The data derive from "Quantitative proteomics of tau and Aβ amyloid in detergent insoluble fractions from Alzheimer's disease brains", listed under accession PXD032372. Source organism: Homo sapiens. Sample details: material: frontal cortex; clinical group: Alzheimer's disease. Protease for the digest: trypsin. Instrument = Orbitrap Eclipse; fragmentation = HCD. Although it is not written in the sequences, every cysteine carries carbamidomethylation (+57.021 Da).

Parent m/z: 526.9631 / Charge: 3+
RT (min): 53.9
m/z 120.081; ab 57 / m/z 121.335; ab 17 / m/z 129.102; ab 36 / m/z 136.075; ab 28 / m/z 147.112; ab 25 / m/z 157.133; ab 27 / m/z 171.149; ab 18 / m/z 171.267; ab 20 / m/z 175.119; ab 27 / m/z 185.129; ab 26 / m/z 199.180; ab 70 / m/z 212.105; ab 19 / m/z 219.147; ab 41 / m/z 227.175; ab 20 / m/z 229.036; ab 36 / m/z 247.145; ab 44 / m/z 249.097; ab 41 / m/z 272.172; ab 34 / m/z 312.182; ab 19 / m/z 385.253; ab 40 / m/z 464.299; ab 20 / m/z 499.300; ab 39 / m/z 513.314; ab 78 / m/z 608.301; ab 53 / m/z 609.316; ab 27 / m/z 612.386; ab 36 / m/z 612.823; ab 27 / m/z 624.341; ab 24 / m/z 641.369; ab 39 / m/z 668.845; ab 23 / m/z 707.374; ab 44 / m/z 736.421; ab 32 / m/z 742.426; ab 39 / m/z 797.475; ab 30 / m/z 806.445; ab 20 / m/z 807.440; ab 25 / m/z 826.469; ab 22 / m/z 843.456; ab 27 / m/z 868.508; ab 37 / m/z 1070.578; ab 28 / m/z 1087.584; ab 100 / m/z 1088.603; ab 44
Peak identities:
- 175.119: y1
- 272.172: y2
- 385.253: y3
- 513.314: y4
- 641.369: y5
- 742.426: y6
- 843.456: y7
- 1087.584: y9
- 612.823: y10(2+)
- 227.175: b2
- 736.421: b6
- 624.341: y5-NH3
- 1070.578: y9-NH3
- 199.180: a2
- 120.081: Imm-F
Candidate: LLQHPFTTQQLPR
Certainty: 99%
PTMs: none
Chemical formula: C72H115N21O19
Precursor mass error: -0.2 ppm
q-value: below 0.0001
From protein: Mitogen-activated protein kinase kinase kinase kinase 2 (MAP4K2, Q12851)
Residues: 267-279
Organism: Homo sapiens
Observed mass: 1577.867 Da
Order not fixed by the main ion series: P5-F6